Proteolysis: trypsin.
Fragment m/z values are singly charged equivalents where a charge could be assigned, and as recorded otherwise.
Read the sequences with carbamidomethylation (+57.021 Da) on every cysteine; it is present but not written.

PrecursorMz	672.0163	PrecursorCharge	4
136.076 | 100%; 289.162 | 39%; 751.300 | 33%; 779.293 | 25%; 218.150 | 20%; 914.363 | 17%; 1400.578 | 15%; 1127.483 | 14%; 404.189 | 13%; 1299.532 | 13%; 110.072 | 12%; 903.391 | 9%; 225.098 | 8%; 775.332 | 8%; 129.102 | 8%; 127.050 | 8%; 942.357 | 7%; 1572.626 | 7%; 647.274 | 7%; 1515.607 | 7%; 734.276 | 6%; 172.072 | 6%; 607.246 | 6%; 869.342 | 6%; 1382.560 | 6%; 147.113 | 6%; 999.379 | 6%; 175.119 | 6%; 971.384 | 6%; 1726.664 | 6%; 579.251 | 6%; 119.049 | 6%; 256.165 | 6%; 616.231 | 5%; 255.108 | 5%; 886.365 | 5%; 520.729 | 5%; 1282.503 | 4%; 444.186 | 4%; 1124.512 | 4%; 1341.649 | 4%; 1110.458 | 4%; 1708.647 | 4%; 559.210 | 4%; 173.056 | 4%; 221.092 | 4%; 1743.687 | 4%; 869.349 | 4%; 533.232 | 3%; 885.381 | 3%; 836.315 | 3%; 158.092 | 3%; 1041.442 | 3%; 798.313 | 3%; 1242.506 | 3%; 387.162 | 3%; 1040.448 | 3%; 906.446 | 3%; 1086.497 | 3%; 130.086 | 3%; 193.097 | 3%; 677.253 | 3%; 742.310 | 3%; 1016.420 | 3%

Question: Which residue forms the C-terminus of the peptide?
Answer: Arginine [R].

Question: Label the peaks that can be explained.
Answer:
y1 +R	175.119
y3 +GG	289.162
y4 +N(deam)	404.189
y5 +E	533.232
y6 +N	647.274
y7 +Q	775.332
y8 +Q	903.391
y9 +H	1040.448
y9++	520.729
y10 +S	1127.483
y11 +D	1242.506
y12 +G	1299.532
y13 +T	1400.578
y14 +D	1515.607
y15 +G	1572.626
y17 +GN	1743.687
b2 +GD	173.056
b4 +DR	444.186
b5 +D	559.210
b6 +G	616.231
b7 +Y	779.293
b8 +Y	942.357
b9 +G	999.379
y1-NH3	158.092
y4-NH3	387.162
y8-H2O	885.381
y8-NH3	886.365
y10-NH3	1110.458
y12-NH3	1282.503
y13-H2O	1382.560
y17-NH3	1726.664
a7	751.300
a8	914.363
a9	971.384
int. GN	172.072
int. GY-CO	193.097
int. GY	221.092
int. SH	225.098
immonium H	110.072
immonium Y	136.076

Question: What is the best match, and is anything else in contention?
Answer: GDDRDGYYGNGDTGDSHQQNEN(deam)GGR - high, 99%

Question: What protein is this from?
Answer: Caprin homolog (LOC118282058, A0A9R0F486, Spodoptera frugiperda), residues 549 to 573 (not unique: other genes encoding it, 2).